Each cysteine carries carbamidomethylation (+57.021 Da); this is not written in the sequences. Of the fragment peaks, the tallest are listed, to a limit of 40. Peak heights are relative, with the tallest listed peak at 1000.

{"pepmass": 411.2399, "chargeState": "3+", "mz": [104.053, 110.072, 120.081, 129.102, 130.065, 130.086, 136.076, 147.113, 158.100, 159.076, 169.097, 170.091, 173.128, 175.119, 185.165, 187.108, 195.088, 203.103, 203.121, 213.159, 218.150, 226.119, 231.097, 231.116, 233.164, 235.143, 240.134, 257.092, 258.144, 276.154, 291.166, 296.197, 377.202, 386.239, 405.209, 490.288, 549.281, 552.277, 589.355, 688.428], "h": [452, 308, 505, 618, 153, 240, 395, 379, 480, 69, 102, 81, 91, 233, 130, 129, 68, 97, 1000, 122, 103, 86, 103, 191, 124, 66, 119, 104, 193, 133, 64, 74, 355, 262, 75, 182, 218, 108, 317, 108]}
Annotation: 147.11 [y1 +K], 218.15 [y2 +A], 386.24 [y4 +PA], 129.10 [y1-H2O], 130.09 [y1-NH3], 233.16 [a2], 120.08 [F immonium]
Proposed peptide: LFTENKIPAAK, probable
Formula: C57H94N14O16
Precursor error: +0.5 ppm
Share of listed intensity explained: 26%
Bonds covered: 3 of 10
Protein: ribonuclease Z (NCU00232, Q7RZX9)

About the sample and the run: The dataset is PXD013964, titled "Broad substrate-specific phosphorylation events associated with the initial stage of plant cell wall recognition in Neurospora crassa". The sample was taken from Neurospora crassa. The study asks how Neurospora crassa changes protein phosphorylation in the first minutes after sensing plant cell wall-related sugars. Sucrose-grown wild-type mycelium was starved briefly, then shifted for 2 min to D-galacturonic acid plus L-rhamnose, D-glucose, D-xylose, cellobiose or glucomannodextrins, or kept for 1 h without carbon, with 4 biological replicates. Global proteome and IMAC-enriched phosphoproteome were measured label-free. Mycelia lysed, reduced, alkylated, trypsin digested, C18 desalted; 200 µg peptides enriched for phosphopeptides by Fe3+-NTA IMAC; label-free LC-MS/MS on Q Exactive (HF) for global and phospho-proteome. Conditions of this sample: strain: FGSC 2489; genotype: wild type; medium: Vogel's salts, pre-grown on 2% sucrose; treatment: glucomannodextrins; dose: 2 mM; time: 2 minute. Enzyme: trypsin.